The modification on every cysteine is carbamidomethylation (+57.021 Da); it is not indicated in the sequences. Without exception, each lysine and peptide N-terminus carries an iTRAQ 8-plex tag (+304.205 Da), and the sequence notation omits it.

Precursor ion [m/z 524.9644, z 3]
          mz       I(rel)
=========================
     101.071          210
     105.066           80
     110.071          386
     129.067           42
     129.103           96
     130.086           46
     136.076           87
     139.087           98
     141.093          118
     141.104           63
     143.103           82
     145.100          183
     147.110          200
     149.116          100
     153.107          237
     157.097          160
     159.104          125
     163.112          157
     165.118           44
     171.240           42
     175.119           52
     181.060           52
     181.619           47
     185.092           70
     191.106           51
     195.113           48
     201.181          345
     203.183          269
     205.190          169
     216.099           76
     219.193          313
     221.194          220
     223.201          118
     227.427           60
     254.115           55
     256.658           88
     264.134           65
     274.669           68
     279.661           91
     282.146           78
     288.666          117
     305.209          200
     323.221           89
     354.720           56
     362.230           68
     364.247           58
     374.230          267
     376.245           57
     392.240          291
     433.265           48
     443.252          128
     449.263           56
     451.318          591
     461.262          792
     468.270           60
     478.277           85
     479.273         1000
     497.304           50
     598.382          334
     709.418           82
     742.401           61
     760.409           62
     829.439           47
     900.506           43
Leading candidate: SSPPSSQFK
Estimated probability: 0.99
Modifications: only the fixed ones | Molecular formula: C56[13C]14H113N17[15N]2O21 | Bond coverage: 6 of 8 | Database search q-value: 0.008 | Precursor neutral mass: 1571.871 Da
Labelled peaks:
| m/z | ion |
|---|---|
| 479.273 | b2 |
| 461.262 | b2-H2O |
| 451.318 | y1 |
| 598.382 | y2 |
| 392.240 | b1 |
| 101.071 | immonium Q |
| 305.209 | tag ion |
| 709.418 | y3-NH3 |
| 760.409 | b5 |
| 742.401 | b5-H2O |
| 364.247 | a1 |
| 829.439 | b6-H2O |
| 900.506 | y5 |

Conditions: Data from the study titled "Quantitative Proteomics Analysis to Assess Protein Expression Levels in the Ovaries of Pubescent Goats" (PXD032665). Species sampled: Capra hircus. Proteins were proteolysed with trypsin. Recorded on Q Exactive HF.